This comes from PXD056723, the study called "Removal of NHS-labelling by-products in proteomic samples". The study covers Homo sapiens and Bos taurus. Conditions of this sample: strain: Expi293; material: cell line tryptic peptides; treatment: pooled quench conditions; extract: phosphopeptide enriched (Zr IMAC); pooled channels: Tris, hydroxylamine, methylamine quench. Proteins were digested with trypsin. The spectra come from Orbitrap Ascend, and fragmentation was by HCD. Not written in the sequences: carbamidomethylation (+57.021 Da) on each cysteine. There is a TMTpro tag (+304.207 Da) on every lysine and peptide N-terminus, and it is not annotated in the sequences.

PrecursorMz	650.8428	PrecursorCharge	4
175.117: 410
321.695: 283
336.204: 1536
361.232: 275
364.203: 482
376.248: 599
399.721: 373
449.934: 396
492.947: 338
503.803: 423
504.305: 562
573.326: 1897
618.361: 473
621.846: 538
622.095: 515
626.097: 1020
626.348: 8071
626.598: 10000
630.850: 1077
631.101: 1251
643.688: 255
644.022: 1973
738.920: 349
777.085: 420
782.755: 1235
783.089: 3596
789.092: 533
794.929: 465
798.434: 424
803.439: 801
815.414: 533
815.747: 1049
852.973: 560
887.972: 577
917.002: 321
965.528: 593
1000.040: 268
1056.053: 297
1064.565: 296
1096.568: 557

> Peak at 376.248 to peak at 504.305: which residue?
The residue mass of glutamine (Q) is 128.059, which matches the gap of 128.057.

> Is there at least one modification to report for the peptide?
Yes, list phosphorylation on S3.

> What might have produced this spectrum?
AQS[+79.9663]PGAVEEILDRENKR
Probability correct: 99%

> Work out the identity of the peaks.
175.12 y1+
361.23 y3++
503.80 y5++
336.20 y5+++
449.93 y8+++
738.92 y9++
492.95 y9+++
803.44 y10++
852.97 y11++
917.00 y13++
965.53 y14++
644.02 y14+++
376.25 b1+
504.31 b2+
794.93 y10-NH3++
1000.04 y15-H3PO4++
573.33 b3-H3PO4+
798.43 b6-H3PO4+
626.35 precursor-H3PO4++++
626.60 precursor-H3PO4++++ isotope

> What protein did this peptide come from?
BET1-like protein (BET1L, Q9NYM9, Homo sapiens), residues 7 to 23; number of other genes with the same peptide: 1.

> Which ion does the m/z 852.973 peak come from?
m/z 852.973 is y11++: the last 11 residues (VEEILDRENKR), charge 2+.